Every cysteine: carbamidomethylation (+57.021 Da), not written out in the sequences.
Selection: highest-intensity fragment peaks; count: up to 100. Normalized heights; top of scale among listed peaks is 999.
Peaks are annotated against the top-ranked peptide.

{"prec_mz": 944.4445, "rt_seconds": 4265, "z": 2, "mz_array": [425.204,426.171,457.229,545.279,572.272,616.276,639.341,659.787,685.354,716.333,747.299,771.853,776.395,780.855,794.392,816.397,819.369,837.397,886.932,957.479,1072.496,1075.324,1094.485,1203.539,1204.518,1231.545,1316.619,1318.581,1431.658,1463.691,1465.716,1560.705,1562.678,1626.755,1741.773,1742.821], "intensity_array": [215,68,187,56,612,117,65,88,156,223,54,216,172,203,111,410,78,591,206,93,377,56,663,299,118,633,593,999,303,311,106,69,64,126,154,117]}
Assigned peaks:
425.204: y3+
457.229: b4+
572.272: y4+
616.276: y9++
639.341: b6-H2O+
659.787: y10++
685.354: y5+
716.333: y11++
771.853: y12-H2O++
776.395: b7-H2O+
780.855: y12++
816.397: y6+
837.397: y13++
886.932: y14++
1072.496: b9+
1094.485: y8+
1203.539: b10+
1231.545: y9+
1316.619: b11+
1318.581: y10+
1431.658: y11+
1463.691: b12+
1560.705: y12+
1626.755: b13+
1741.773: b14+
Best match: DVLELSHYDMIFYDK
Chance of being right: 0.99
Mods: none
Formula: C87H126N18O27S
Calculated mass: 1886.8761 Da
Error: -0.8 ppm
Share of listed intensity explained: 90%
Backbone bonds with an ion: 13 of 14
Source protein: Merozoite surface protein MSA180 (PF3D7_1014100, Q8IJQ4)
Protein's organism: Plasmodium falciparum
Measured neutral mass: 1886.874 Da

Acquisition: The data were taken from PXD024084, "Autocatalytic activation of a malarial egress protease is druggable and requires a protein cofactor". The sample comes from Plasmodium falciparum 3D7. Schizont lysates were immunoprecipitated with anti-HA magnetic beads, separated by SDS-PAGE, and Coomassie bands were excised and digested in-gel with trypsin. Nano-LC on a C18 EasySpray column, DDA on an Orbitrap Fusion Lumos. Conditions of this sample: material: schizonts (in human erythrocytes); extract: anti-HA immunoprecipitate, SDS-PAGE gel band; fraction: gel band J. Peptides were generated by digestion with trypsin. Spectra were recorded on Orbitrap Fusion Lumos using CID fragmentation.